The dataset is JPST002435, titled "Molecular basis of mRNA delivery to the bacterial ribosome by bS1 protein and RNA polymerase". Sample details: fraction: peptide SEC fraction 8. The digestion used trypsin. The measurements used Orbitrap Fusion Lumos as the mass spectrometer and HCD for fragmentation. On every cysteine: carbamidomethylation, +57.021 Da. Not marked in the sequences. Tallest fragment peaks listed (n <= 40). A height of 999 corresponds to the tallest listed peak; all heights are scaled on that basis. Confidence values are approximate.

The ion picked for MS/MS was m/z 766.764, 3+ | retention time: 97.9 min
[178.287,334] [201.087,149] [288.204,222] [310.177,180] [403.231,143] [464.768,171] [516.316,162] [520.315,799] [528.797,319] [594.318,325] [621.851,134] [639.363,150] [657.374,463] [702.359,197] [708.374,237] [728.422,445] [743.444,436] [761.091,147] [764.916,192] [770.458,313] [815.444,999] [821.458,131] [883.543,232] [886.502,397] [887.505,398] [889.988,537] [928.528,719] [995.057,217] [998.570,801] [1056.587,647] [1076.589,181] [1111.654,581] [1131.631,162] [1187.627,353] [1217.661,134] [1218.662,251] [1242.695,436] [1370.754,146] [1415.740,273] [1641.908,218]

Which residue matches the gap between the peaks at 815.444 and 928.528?
Gap of 113.084 observed, consistent with residue mass 113.084 for leucine or isoleucine (L/I).

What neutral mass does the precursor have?
Applying (m/z − 1.00728) × 3 yields 2297.270 Da.

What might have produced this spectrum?
DLRPYGLIQMLDLLHPIYK (99%)

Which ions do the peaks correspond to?
y2 at 310.177, b8(2+) at 464.768, y4 at 520.315, b9(2+) at 528.797, b10(2+) at 594.318, y10(2+) at 621.851, y5 at 657.374, b6 at 702.359, b12(2+) at 708.374, y18(3+) at 728.422, parent-17(3+) at 761.091, b13(2+) at 764.916, y6 at 770.458, b7 at 815.444, b14(2+) at 821.458, y7 at 883.543, b15(2+) at 889.988, b8 at 928.528, b17(2+) at 995.057, y8 at 998.570, b9 at 1056.587, b18(2+) at 1076.589, y9 at 1111.654, b10 at 1187.627, y10 at 1242.695, y11 at 1370.754, b12 at 1415.740, b14 at 1641.908